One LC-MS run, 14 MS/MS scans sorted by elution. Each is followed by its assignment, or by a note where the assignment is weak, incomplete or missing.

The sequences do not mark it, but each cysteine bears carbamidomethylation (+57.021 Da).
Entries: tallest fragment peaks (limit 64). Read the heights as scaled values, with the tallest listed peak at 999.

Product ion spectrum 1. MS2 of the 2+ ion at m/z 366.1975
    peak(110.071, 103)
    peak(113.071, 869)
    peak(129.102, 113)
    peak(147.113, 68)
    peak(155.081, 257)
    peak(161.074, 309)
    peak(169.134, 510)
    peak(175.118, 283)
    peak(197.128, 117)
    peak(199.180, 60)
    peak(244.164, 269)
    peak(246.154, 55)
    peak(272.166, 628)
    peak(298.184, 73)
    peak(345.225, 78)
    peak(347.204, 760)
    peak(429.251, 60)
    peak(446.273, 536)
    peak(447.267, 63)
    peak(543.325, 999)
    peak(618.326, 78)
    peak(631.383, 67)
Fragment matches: 175.12 -> y1+ | 246.15 -> y2+ | 347.20 -> y3+ | 446.27 -> y4+ | 543.33 -> y5+ | 272.17 -> y5++ | 161.07 -> a2+ | 169.13 -> internal PV-CO | 197.13 -> internal PV
Candidates:
1. GMPVTAR: 95%

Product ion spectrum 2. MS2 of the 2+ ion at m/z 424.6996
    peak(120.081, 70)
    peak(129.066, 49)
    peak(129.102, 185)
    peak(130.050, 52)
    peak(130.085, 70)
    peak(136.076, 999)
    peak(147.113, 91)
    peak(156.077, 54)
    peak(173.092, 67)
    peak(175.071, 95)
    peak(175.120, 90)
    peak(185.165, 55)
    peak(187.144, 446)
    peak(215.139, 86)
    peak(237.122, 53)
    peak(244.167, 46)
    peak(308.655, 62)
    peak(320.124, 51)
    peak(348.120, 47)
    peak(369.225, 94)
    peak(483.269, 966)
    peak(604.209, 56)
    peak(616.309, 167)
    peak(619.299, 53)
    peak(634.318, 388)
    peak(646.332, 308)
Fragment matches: 175.12 -> y1+ | 369.23 -> y3+ | 483.27 -> y5+ | 646.33 -> y6+ | 348.12 -> b3-H2O+ | 175.07 -> a2+ | 136.08 -> immonium Y
Candidates:
1. DSYGGPPR: 75%
2. other: 25%

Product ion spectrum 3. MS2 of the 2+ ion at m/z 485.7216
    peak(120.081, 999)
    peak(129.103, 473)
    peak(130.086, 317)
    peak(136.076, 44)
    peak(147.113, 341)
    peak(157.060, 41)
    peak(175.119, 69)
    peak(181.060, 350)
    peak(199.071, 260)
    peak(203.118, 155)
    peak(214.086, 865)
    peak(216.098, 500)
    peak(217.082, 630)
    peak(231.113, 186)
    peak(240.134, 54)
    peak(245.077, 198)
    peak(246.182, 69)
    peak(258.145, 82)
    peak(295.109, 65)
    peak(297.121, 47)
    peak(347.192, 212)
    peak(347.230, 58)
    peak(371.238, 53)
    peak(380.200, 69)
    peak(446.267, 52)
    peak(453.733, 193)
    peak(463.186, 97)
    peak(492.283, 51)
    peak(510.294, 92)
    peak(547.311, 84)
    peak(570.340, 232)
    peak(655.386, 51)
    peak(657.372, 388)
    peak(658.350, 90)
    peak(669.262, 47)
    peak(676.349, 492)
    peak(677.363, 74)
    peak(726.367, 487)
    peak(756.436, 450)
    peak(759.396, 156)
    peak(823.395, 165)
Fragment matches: 147.11 -> y1+ | 246.18 -> y2+ | 347.23 -> y3+ | 510.29 -> y4+ | 726.37 -> y6+ | 245.08 -> b2+ | 129.10 -> y1-H2O+ | 130.09 -> y1-NH3+ | 492.28 -> y4-H2O+ | 217.08 -> a2+ | 136.08 -> immonium Y
Candidates:
1. DESEYTVK: 90%

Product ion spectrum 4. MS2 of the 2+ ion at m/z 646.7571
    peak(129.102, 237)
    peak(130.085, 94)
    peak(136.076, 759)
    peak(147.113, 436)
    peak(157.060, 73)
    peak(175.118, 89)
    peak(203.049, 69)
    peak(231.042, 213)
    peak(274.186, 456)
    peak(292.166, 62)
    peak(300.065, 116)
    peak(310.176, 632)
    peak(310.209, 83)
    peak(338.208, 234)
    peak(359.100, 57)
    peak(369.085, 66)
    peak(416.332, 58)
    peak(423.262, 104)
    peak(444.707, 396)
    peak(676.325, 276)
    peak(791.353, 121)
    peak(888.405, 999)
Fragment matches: no ion series assigned
Candidates: unassigned

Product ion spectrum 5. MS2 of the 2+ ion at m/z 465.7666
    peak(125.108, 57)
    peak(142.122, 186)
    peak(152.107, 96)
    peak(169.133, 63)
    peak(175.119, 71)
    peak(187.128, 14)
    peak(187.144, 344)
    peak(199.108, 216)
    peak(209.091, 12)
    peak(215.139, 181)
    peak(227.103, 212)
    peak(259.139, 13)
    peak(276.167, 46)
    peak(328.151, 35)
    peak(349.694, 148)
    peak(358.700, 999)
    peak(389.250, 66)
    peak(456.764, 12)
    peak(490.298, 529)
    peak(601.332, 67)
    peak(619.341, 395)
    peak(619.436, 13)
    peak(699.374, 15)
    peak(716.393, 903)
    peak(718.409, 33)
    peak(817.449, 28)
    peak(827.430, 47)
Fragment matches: no ion series assigned
Candidates: none found

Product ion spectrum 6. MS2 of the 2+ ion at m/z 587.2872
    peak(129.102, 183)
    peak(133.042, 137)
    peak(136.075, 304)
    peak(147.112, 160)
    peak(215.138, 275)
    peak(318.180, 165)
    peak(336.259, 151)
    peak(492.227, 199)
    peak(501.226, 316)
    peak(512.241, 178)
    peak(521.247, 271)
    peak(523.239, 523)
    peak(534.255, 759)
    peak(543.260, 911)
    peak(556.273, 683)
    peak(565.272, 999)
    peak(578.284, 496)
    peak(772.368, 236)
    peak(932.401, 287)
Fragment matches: no ion series assigned
Candidates: unidentified

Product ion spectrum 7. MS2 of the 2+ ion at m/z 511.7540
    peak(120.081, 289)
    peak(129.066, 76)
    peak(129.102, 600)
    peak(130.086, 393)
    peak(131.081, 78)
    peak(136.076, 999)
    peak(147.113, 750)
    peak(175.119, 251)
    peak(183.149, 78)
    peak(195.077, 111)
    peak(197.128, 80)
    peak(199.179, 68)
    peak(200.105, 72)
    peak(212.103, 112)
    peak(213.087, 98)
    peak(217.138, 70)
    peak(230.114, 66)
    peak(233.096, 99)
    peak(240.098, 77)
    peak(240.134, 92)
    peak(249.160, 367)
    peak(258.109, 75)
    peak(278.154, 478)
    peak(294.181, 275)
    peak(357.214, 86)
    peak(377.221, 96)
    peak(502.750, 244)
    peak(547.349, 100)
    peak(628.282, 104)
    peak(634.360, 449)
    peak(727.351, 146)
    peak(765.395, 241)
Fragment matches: 147.11 -> y1+ | 278.15 -> y2+ | 377.22 -> y3+ | 634.36 -> y6+ | 765.40 -> y7+ | 258.11 -> b2+ | 129.10 -> y1-H2O+ | 130.09 -> y1-NH3+ | 240.10 -> b2-H2O+ | 628.28 -> b6-H2O+ | 727.35 -> b7-H2O+ | 230.11 -> a2+ | 502.75 -> parent-H2O++ | 357.21 -> internal GSIV
Candidates:
1. QEMGSIVMK: 95%

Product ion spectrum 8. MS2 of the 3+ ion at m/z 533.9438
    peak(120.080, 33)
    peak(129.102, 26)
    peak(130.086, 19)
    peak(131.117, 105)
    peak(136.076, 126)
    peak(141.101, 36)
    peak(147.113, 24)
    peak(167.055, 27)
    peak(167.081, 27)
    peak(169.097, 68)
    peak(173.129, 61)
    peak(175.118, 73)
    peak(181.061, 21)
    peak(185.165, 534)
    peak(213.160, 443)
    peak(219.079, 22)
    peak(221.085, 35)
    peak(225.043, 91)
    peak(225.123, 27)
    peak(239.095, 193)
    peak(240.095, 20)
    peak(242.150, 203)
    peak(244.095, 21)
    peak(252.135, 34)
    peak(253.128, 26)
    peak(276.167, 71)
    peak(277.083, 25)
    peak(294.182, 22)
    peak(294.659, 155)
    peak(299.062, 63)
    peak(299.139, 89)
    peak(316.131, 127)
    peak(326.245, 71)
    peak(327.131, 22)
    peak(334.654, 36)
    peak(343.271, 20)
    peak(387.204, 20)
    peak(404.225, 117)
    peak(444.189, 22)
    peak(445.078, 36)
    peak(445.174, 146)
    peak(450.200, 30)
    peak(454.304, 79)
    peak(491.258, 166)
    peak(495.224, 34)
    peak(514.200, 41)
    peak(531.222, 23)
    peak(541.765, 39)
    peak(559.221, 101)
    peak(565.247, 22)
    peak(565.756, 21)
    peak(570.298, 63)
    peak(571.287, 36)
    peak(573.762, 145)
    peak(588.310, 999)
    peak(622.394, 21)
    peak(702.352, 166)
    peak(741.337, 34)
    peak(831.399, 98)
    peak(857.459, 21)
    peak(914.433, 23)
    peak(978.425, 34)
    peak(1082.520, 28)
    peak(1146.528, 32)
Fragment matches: 175.12 -> y1+ | 276.17 -> y2+ | 404.23 -> y3+ | 491.26 -> y4+ | 588.31 -> y5+ | 294.66 -> y5++ | 702.35 -> y6+ | 831.40 -> y7+ | 978.43 -> y8+ | 1146.53 -> y10+ | 573.76 -> y10++ | 213.16 -> b2+ | 326.25 -> b3+ | 454.30 -> b4+ | 622.39 -> b6+ | 387.20 -> y3-NH3+ | 570.30 -> y5-H2O+ | 571.29 -> y5-NH3+ | 914.43 -> y8-CH4SO+ | 1082.52 -> y10-CH4SO+ | 541.77 -> y10-CH4SO++ | 565.25 -> y10-NH3++ | 185.17 -> a2+ | 141.10 -> internal PA-CO | 169.10 -> internal PA | 219.08 -> internal AM[+15.9949] | 242.15 -> internal LQ | 277.08 -> internal M[+15.9949]E | 316.13 -> internal PAM[+15.9949] | 444.19 -> internal QPAM[+15.9949] | 445.17 -> internal PAM[+15.9949]E | 559.22 -> internal PAM[+15.9949]EN
Candidates:
1. VLLQPAM[+15.9949]ENPSQTR: 99%

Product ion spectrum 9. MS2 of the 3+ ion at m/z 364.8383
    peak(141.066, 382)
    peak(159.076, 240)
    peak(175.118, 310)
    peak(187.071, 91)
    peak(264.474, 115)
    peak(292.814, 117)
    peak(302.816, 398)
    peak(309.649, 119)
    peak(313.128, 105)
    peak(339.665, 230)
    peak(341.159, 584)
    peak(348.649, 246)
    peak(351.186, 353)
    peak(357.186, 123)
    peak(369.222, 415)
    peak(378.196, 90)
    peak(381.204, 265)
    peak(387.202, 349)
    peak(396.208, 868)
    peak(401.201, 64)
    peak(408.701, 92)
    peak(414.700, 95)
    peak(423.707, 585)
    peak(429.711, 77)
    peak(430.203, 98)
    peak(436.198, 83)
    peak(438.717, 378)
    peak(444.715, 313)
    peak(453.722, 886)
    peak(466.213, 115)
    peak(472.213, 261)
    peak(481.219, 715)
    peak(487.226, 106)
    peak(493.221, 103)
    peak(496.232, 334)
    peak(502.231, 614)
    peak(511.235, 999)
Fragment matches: no ion series assigned
Candidates: unknown

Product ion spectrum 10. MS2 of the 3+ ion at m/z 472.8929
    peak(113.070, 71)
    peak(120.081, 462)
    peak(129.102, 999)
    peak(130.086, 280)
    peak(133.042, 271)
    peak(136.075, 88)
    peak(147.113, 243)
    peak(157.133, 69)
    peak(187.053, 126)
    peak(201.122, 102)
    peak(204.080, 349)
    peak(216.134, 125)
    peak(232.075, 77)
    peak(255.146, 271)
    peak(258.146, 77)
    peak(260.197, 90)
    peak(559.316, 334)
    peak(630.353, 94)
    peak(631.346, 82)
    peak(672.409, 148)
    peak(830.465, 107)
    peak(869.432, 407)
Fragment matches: no ion series assigned
Candidates: unidentified

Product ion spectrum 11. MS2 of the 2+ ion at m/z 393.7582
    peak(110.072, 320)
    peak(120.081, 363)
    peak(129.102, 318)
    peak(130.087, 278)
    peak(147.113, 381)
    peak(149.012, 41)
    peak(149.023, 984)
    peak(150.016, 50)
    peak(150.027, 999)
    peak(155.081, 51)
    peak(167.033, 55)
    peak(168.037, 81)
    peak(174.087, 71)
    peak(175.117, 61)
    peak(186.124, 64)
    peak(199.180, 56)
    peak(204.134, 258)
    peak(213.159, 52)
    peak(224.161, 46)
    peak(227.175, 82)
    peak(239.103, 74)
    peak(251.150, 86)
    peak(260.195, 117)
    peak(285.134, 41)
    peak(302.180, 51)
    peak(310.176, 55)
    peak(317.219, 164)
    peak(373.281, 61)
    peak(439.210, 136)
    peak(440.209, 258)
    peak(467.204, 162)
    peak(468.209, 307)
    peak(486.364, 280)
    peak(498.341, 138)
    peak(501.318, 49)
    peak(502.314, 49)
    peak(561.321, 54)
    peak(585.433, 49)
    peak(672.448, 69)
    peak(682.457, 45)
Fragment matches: no ion series assigned
Candidates: not identified

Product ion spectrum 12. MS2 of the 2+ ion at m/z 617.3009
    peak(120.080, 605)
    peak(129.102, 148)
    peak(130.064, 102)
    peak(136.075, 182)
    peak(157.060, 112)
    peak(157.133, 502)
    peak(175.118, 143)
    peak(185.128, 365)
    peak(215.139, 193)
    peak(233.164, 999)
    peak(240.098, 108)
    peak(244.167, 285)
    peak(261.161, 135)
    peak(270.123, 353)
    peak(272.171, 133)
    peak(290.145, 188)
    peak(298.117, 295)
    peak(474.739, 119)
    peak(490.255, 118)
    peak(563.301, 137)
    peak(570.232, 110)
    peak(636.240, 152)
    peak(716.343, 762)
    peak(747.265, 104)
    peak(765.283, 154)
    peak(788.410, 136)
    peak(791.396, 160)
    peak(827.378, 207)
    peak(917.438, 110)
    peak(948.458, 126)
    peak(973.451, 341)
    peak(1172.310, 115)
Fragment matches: no ion series assigned
Candidates: no confident match

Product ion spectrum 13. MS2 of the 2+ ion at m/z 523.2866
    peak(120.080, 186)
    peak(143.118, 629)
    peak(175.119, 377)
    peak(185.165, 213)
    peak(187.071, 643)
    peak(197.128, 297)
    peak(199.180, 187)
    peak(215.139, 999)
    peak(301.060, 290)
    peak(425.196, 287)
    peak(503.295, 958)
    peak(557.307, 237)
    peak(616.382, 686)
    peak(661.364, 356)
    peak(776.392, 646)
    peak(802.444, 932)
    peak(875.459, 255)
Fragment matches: no ion series assigned
Candidates: unidentified

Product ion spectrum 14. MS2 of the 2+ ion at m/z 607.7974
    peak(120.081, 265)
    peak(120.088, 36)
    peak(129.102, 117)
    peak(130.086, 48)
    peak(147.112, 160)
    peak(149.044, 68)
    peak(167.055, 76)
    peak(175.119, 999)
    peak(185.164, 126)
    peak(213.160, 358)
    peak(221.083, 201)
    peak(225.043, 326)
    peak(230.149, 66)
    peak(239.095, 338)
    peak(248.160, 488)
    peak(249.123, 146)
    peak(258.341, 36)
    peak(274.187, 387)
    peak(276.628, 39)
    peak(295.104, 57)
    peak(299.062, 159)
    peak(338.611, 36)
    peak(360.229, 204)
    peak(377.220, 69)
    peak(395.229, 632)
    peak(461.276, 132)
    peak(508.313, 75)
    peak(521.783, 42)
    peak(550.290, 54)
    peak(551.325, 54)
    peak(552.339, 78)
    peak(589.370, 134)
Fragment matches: no ion series assigned
Candidates: no peptide assigned

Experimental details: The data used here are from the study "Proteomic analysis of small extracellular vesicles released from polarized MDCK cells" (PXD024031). Sample origin: Canis lupus familiaris. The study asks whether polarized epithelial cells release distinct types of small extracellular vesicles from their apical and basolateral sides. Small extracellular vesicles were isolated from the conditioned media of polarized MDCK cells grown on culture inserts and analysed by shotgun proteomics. Sample conditions: strain: MDCK; material: small extracellular vesicles (100,000 g pellet) from conditioned medium; medium: culture medium without fetal bovine serum. Digested with trypsin. The mass spectrometer was Q Exactive.